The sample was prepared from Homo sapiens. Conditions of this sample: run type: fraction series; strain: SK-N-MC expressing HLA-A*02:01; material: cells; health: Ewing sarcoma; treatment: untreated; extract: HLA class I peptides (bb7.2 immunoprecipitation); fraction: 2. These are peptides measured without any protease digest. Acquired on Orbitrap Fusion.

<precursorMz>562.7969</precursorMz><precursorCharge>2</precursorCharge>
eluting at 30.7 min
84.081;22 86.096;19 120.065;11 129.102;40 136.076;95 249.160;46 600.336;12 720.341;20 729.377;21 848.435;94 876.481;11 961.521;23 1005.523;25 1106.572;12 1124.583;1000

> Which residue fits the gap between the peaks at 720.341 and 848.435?
Subtraction gives 128.094, which matches the residue mass of lysine (K) (128.095).

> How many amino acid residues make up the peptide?
Residue count: 9.

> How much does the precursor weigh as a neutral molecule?
1123.579 Da, calculated as (m/z − 1.00728) × 2.

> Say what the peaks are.
- 120.07: y1 +T
- 720.34: y6
- 848.44: y7 +K
- 961.52: y8 +L
- 876.48: b7
- 1005.52: b8 +E
- 249.16: a2
- 1124.58: parent
- 84.08: Imm-K-17
- 86.10: Imm-L/I
- 136.08: Imm-Y

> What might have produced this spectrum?
1. YLKDKLDET | 99%

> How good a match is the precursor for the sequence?
With a calculated m/z of 562.7953, the error comes to +2.8 ppm.

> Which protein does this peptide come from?
DNA topoisomerase 2-alpha (TOP2A, P11388), residues 274 to 282.